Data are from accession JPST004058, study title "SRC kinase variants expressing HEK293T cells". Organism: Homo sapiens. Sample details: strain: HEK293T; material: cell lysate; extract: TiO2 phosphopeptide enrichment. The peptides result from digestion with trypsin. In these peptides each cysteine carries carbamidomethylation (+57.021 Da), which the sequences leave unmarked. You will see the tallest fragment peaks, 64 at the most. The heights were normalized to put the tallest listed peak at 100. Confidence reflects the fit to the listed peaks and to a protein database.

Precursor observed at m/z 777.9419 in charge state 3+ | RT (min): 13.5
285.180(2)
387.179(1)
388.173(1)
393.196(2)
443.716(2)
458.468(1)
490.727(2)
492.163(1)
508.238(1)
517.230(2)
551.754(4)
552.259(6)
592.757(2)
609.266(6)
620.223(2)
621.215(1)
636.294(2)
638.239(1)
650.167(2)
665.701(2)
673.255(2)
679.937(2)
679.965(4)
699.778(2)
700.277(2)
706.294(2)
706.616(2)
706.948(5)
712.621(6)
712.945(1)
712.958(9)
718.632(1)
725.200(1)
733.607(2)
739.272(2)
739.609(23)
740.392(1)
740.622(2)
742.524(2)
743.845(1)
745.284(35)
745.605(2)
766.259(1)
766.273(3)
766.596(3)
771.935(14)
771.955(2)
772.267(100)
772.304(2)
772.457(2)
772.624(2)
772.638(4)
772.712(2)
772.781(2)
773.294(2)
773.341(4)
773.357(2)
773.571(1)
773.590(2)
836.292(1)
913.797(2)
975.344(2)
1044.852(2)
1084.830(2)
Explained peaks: 773.34 is y7; 387.18 is y7++; 443.72 is y8++ +I; 508.24 is y9++ +E; 551.75 is y10++ +S; 609.27 is y11++ +D; 699.78 is y12++ +T(ph); 975.34 is y17-H3PO4++; 492.16 is b4-NH3; 620.22 is b5-H2O; 836.29 is b7-H3PO4; 650.17 is b10-H2O++; 1084.83 is b18-NH3++; 745.28 is prec-H3PO4+++; 771.94 is prec-H2O+++; 772.27 is prec-NH3+++; 700.28 is y12++ 13C
Matches:
- QRGS(ph)ET(ph)DT(ph)DSEIHESASDK (80%)
- none of these (20%)
Precursor neutral mass: 2330.804 Da